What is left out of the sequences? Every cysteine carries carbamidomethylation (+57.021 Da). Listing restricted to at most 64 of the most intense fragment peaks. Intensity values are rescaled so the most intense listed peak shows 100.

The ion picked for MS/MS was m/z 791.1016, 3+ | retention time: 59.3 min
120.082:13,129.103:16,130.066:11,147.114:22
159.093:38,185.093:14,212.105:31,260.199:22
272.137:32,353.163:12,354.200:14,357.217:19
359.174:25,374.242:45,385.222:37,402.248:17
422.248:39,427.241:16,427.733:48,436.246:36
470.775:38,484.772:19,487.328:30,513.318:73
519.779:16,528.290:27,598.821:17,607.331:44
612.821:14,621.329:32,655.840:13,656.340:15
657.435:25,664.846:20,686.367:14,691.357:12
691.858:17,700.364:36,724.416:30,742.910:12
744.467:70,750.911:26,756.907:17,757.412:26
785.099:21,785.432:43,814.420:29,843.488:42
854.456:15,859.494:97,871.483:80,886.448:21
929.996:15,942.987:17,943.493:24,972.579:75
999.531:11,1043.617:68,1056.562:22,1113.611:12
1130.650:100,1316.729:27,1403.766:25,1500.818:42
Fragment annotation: y1 at 147.114; y2 at 260.199; y3 at 374.242; y4 at 487.328; y6 at 657.435; y7 at 744.467; y8 at 859.494; y9 at 972.579; y10 at 1043.617; y11 at 1130.650; y12 at 1316.729; y13 at 1403.766; y14 at 1500.818; y14^2+ at 750.911; y17^2+ at 929.996; b2 at 272.137; b3 at 385.222; b4 at 513.318; b6 at 724.416; b7 at 871.483; b7^2+ at 436.246; b8^2+ at 484.772; b9^2+ at 528.290; b10^2+ at 621.329; b11^2+ at 664.846; b12^2+ at 700.364; b13^2+ at 756.907; b14^2+ at 814.420; b16^2+ at 886.448; b17^2+ at 942.987; b18^2+ at 999.531; b19^2+ at 1056.562; y1-H2O at 129.103; y3-NH3 at 357.217; b6-NH3^2+ at 354.200; b7-NH3 at 854.456; b7-H2O^2+ at 427.241; b7-NH3^2+ at 427.733; b9-NH3^2+ at 519.779; b10-NH3^2+ at 612.821; b11-H2O^2+ at 655.840; b12-H2O^2+ at 691.357; b12-NH3^2+ at 691.858; a7 at 843.488; prec-H2O^3+ at 785.099; prec-NH3^3+ at 785.432; internal PS at 185.093; internal PN at 212.105; internal PNF at 359.174; F immonium at 120.082; W immonium at 159.093; b11-H2O^2+ isotope at 656.340; b13^2+ isotope at 757.412; b17^2+ isotope at 943.493
Sequences that fit:
1. RDIKPNFPSWSALDSGLLNLK | 99%
Mods: none
Calculated monoisotopic mass: 2370.2696 Da
Mass error: +5.6 ppm
Intensity explained: 89%
Neutral mass: 2370.283 Da

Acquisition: Species of origin: Homo sapiens. Proteins were digested with trypsin. For these spectra the fragmentation method was HCD.